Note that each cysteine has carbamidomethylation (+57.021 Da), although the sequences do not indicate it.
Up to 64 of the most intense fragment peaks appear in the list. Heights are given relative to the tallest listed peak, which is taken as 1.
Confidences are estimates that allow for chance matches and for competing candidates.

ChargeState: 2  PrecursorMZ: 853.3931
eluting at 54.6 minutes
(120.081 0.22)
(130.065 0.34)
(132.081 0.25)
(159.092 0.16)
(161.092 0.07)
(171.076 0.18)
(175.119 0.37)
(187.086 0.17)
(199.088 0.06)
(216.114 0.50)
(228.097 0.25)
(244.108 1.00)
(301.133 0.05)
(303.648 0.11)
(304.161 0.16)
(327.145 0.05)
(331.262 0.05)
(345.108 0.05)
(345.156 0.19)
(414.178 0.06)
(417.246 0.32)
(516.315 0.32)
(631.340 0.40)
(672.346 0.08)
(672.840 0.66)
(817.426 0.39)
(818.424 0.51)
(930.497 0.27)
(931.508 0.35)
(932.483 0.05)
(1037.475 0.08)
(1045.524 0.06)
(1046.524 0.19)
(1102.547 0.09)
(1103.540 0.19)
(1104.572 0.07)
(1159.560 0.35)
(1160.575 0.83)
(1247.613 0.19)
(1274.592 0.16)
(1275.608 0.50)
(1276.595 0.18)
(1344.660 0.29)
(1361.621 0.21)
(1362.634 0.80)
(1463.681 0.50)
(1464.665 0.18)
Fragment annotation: 175.119 y1, 304.161 y2, 417.246 y3, 516.315 y4, 631.340 y5, 817.426 y6, 930.497 y7, 1045.524 y8, 1102.547 y9, 1159.560 y10, 1274.592 y11, 1361.621 y12, 244.108 b2, 345.156 b3, 327.145 b3-H2O, 414.178 b4-H2O, 216.114 a2, 159.092 imm(W)
Proposed peptide: GWTSDGGDLWDVLER
Confidence: 99%
Chemical formula: C75H108N20O26
Theoretical neutral mass: 1704.7744 Da
Explained intensity: 40%
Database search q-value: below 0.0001
Taxon: Amycolatopsis mediterranei
Precursor neutral mass: 1704.772 Da

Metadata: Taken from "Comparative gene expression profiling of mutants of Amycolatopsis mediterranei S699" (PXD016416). The analysed material came from Amycolatopsis mediterranei S699. Sample conditions: material: cells. Digestion of the proteins employed trypsin. The instrument was Q Exactive.